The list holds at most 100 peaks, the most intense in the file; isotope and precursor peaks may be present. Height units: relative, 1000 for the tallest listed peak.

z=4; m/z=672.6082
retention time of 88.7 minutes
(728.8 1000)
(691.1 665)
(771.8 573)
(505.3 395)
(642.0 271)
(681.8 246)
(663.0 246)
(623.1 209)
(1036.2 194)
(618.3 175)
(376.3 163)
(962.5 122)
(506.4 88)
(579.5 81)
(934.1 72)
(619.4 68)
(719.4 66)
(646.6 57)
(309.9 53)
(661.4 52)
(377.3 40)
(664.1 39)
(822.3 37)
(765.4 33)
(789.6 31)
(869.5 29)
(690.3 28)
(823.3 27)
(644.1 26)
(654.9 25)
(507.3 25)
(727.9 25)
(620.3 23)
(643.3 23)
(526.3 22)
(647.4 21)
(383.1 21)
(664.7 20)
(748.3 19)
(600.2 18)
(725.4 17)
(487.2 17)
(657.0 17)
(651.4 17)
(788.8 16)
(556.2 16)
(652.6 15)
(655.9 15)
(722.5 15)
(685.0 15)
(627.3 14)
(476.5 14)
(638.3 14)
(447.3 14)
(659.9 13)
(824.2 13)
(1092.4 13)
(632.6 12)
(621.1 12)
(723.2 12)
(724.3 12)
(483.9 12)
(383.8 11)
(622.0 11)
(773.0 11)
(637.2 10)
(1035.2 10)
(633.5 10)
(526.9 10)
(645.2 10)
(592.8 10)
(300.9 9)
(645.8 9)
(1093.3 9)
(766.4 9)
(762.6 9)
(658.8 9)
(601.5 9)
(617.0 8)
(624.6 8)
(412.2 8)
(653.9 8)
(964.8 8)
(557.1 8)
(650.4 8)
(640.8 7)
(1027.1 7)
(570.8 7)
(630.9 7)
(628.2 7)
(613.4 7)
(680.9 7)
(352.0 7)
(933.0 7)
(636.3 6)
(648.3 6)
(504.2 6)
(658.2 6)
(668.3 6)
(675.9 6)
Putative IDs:
1. [+229.1629]-HFADK[+229.1629]VEYQC[+57.0215]EGFLEK[+229.1629] (99%)
Chemical formula: C114[13C]12H190N25[15N]3O34S
Calculated monoisotopic mass: 2686.4034 Da
Mass error: +0.1 ppm
Share of listed intensity explained: 66%
Cleavages seen: 6 of 15
Labelled peaks:
ion	m/z
y3^2+	309.9
y1	376.3
y1 iso1	377.3
y2	505.3
y2 iso1	506.4
y3	618.3
y3 iso1	619.4
b11^3+	623.1
b12^3+	642.0
b7^2+	643.3
b13^3+	691.1
b14^3+	728.8
y4	765.4
y4 iso1	766.4
b15^3+	771.8
y5	822.3
b12^2+	962.5

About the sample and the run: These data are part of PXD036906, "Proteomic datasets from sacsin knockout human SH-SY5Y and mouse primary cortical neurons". The sample derives from Mus musculus. Cleaved with trypsin. The peptide ions were fragmented by CID. Low-resolution MS/MS; allow 0.5 m/z on fragment masses.